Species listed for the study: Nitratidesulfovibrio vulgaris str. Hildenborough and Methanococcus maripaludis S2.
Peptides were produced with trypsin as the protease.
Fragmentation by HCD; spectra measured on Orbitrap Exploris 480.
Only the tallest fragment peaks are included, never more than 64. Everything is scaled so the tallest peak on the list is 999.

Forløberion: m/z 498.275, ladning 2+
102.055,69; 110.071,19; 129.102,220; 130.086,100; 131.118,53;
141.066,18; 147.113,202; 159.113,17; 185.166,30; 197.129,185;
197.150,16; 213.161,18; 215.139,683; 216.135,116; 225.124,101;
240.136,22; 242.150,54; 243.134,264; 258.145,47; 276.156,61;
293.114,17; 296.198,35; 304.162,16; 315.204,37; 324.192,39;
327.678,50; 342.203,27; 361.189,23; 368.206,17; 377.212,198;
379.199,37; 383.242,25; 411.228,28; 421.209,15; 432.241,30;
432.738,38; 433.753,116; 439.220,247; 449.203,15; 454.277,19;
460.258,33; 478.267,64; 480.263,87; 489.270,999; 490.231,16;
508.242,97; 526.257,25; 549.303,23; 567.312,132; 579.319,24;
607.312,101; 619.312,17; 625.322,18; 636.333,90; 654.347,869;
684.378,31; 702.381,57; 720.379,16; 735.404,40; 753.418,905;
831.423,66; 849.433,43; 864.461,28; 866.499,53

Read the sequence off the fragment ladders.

Charge 2+ and m/z 498.275 put the neutral mass of the precursor at 994.535 Da.

For the y series, read from the C-terminus and start from water plus a proton (19.018):
y1 147.113: +128.095 = K
y2 276.156: +129.043 = E
y3 439.220: +163.064 = Y
y4 567.312: +128.092 = K
y5 654.347: +87.035 = S
y6 753.418: +99.071 = V
y7 866.499: +113.081 = L/I
Going from the last y ion to the whole peptide (MH+): 129.04 = E

Here is the b series, read from the N-terminus and starting from a proton (1.007):
b2 243.134: +242.127 = tentatively E + L/I, or K + N, order unknown
b3 342.203: +99.069 = V
b 849.433: +507.230 = an open gap
The whole peptide (MH+ - H2O) lies 128.10 above the last b ion, matching K

The peptide matched here is ELVSKYEK; its mass is calculated as 994.534 Da. The ladders do not distinguish L from I.

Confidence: 0.99
Assignments: a1 at 102.055, y1-H2O at 129.102, y1-NH3 at 130.086, y1 at 147.113, int(LV-CO) at 185.166, int(LV) at 213.161, a2 at 215.139, int(SK) at 216.135, b2-H2O at 225.124, b2 at 243.134, y2-H2O at 258.145, y2 at 276.156, int(YE) at 293.114, int(VSK) at 315.204, b3-H2O at 324.192, y5^2 at 327.678, b3 at 342.203, int(SKY-H2O) at 361.189, y6-H2O^2 at 368.206, y6^2 at 377.212, int(SKY) at 379.199, b4-H2O at 411.228, y3-H2O at 421.209, y7^2 at 433.753, y3 at 439.220, int(VSKY) at 478.267, prec-H2O^2 at 489.270, int(SKYE) at 508.242, y4-H2O at 549.303, y4 at 567.312, y5-H2O at 636.333, y5 at 654.347, b6-H2O at 702.381, y6-H2O at 735.404, y6 at 753.418, b7-H2O at 831.423, b7 at 849.433, y7 at 866.499